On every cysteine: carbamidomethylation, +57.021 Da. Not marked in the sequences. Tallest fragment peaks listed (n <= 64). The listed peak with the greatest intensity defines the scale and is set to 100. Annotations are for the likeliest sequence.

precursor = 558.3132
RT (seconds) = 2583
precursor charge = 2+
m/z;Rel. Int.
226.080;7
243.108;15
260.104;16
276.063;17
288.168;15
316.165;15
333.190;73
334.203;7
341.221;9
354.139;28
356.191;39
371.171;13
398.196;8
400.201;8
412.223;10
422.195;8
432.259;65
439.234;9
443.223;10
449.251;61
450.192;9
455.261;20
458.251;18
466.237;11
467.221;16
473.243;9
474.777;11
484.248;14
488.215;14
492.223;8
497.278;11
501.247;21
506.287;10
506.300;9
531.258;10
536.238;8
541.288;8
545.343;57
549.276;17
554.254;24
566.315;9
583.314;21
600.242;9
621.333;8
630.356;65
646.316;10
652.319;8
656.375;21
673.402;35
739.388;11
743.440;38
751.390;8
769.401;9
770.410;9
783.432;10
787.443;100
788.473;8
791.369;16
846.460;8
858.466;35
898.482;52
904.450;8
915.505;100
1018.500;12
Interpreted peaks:
QN internal	243.11
y2-NH3	316.17
y2	333.19
LQN internal	356.19
y3	432.26
b4	443.22
NQIV internal	455.26
y7++	458.25
LQNQ internal	484.25
y8-NH3++	506.29
y4	545.34
b5-NH3	554.25
y5-NH3	656.38
y5	673.40
y6-NH3	770.41
b7	783.43
y6	787.44
y7-NH3	898.48
y7	915.51
Peptide call: SLQNQIVWK (confidence 0.99)
Chemical formula: C51H82N14O14
Calculated mass: 1114.6135 Da
Bond coverage: 6 of 8
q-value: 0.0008
Source protein: Aldehyde dehydrogenase family 3 member A2 (ALDH3A2, P51648)
Precursor neutral mass: 1114.612 Da
Cleavage: one end was not made by the enzyme
Order not fixed by the main ion series: S1-L2, W8-K9

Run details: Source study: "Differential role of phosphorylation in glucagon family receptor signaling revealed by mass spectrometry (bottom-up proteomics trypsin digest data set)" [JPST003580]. Sample species: Homo sapiens. Proteolytic enzyme: trypsin.